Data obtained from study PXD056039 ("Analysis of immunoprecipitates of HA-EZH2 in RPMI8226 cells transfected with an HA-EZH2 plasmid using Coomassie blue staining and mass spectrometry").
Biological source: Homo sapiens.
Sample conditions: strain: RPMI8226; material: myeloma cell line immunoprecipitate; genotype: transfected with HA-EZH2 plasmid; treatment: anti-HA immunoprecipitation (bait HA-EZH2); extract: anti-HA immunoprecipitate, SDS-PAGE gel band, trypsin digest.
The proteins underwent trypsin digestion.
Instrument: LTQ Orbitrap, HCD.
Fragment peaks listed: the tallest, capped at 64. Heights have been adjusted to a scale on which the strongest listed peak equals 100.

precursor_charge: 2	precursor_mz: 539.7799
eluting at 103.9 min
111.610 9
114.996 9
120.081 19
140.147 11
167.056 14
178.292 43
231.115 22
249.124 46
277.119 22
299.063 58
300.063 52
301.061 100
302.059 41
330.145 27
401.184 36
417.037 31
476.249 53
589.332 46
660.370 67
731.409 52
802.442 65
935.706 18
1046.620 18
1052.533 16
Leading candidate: EFAAALTAER, near certain
Modifications: none
Chemical formula: C47H75N13O16
Theoretical neutral mass: 1077.5455 Da
Error: -0.2 ppm
Matched intensity: 49%
Organism: Homo sapiens
Observed mass: 1077.545 Da
Order taken from the database: E1-F2, T7-R10
Matched peaks:
111.610 9 [none]
114.996 9 [none]
120.081 19 [Imm-F]
140.147 11 [none]
167.056 14 [none]
178.292 43 [none]
231.115 22 [none]
249.124 46 [a2]
277.119 22 [b2]
299.063 58 [none]
300.063 52 [none]
301.061 100 [none]
302.059 41 [none]
330.145 27 [b3-H2O]
401.184 36 [b4-H2O]
417.037 31 [none]
476.249 53 [y4]
589.332 46 [y5]
660.370 67 [y6]
731.409 52 [y7]
802.442 65 [y8]
935.706 18 [none]
1046.620 18 [none]
1052.533 16 [none]